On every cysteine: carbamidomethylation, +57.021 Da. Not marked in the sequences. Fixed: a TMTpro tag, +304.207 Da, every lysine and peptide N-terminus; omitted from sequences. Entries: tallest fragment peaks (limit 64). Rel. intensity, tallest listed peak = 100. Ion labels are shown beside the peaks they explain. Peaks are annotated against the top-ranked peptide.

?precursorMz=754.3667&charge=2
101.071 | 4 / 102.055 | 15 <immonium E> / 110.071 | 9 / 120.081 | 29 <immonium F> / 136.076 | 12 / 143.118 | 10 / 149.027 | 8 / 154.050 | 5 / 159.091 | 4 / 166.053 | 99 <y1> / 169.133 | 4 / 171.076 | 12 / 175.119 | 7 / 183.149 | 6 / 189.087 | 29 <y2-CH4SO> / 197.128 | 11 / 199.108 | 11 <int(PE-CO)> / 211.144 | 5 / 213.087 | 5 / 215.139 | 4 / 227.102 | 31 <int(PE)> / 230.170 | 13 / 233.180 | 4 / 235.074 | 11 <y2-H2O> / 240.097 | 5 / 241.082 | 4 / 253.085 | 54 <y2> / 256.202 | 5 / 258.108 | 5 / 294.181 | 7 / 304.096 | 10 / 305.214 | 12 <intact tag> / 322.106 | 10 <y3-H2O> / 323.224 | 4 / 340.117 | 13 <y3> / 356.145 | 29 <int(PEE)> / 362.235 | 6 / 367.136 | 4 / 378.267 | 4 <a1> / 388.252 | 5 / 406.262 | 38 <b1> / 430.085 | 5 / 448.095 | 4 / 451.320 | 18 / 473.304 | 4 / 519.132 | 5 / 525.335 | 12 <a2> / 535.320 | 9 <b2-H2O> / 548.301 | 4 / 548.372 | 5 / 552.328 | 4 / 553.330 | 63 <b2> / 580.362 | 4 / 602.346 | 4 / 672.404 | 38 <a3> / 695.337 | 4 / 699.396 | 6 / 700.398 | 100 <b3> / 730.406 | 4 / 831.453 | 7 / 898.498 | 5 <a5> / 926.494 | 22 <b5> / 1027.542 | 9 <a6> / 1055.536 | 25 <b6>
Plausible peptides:
- TFFPEEISSM[+15.9949] - 0.99
PTMs: oxidation on M10
Chemical formula: C62[13C]7H103N11[15N]2O22S
Monoisotopic mass: 1506.7237 Da
Backbone bonds with an ion: 8 of 9
Protein: Heat shock-related 70 kDa protein 2 (HSPA2, P54652)
Location: 114-123
Observed mass: 1506.719 Da
Specificity: one end was not made by the enzyme

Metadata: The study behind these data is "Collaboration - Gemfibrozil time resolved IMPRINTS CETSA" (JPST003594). The biological source of the sample is Homo sapiens. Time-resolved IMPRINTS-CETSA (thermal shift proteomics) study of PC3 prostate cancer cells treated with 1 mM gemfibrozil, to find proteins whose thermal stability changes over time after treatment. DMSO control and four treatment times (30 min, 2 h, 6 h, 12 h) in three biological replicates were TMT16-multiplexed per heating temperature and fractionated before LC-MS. Sample conditions: strain: PC3; fraction: 8. The sample was digested using trypsin. Peptides were fragmented with HCD and the spectra were recorded on Q Exactive.